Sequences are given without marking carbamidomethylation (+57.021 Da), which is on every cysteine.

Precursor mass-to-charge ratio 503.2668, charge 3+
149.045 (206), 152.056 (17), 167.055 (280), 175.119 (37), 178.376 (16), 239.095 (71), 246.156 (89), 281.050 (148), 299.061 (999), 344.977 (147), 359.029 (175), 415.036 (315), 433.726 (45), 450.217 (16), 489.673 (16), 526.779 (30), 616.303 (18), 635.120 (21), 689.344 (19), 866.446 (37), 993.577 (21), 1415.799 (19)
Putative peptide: IQDVSVHIEQPSR (90%)
Molecular formula: C64H106N20O22
Calculated monoisotopic mass: 1506.7791 Da
Mass error: -0.3 ppm
Cleavages seen: 4 of 12
Protein match: Conserved oligomeric Golgi complex subunit 1 (cogc-1, G5EE66)
Protein positions: 716-728
Neutral mass: 1506.779 Da
Residues the ladder does not order: I1-V4, S5-V6, H7-I8, E9-S12
Labelled peaks: 175.119 -> y1, 433.726 -> y7++, 526.779 -> y9++, 616.303 -> y5, 689.344 -> y12-NH3++, 866.446 -> y7

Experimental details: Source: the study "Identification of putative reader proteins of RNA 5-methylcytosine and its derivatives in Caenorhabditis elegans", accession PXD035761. Sample species: Caenorhabditis elegans. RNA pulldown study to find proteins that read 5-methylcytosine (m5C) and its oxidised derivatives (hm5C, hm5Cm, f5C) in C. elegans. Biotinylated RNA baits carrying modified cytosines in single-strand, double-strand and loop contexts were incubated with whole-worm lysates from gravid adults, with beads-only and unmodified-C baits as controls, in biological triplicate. Sample conditions: material: whole worm lysate, RNA bait pulldown; time: gravid adult; medium: NGM plates with E. coli HB101. Digestion was done with trypsin. Instrument of acquisition: Q Exactive. The software merged each recognised isotope cluster into one peak at charge 1.